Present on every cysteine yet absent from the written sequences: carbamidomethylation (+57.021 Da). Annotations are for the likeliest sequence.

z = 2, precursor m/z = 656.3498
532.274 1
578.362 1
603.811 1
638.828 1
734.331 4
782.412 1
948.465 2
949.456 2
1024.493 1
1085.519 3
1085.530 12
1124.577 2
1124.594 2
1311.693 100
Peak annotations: {"532.27": "y4", "734.33": "y6", "948.47": "y7", "1085.52": "y8", "578.36": "b4", "1024.49": "b8", "1311.69": "precursor"}
Ranking: {"IIHK(+86.04)SDDEIR": "weak"}

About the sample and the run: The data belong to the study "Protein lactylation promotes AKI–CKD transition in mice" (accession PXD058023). Organism: Mus musculus. Conditions of this sample: material: kidney. Enzyme: trypsin. Spectra were acquired on timsTOF Pro. Fragment m/z values are singly charged equivalents where a charge could be assigned, and as recorded otherwise.